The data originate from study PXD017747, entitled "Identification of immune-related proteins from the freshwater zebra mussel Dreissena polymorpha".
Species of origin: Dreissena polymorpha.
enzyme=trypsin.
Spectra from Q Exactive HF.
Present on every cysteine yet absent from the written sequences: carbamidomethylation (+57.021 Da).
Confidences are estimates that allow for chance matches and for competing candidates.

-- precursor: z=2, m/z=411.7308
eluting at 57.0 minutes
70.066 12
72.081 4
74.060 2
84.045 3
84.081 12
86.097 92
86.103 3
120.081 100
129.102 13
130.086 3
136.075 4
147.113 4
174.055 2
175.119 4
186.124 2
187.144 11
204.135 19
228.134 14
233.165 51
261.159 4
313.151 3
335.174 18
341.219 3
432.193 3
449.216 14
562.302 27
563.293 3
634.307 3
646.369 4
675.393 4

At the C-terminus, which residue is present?
Lysine, i.e. K.

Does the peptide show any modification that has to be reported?
No, there is none to report.

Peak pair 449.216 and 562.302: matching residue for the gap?
The interval measures 113.086 and matches leucine or isoleucine (L/I), residue mass 113.084.

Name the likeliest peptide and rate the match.
FIINMGK
Certainty: high
Other possibilities: -

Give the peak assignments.
m/z 84.081: immonium K-17
m/z 86.097: immonium L/I
m/z 120.081: immonium F
m/z 129.102: y(1)-18
m/z 130.086: y(1)-17
m/z 147.113: y(1)
m/z 186.124: y(2)-18
m/z 204.135: y(2)
m/z 228.134: internal IN
m/z 233.165: a(2)
m/z 261.159: b(2)
m/z 335.174: y(3)
m/z 341.219: internal IIN
m/z 432.193: y(4)-17
m/z 449.216: y(4)
m/z 562.302: y(5)
m/z 675.393: y(6)

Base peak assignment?
m/z 120.081 is due to immonium F, that is, the immonium ion of phenylalanine.

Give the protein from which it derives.
Beta-lactamase-related domain-containing protein (DPMN_117232, A0A9D4QUP4), residues 273 to 279; number of other genes with the same peptide: 3.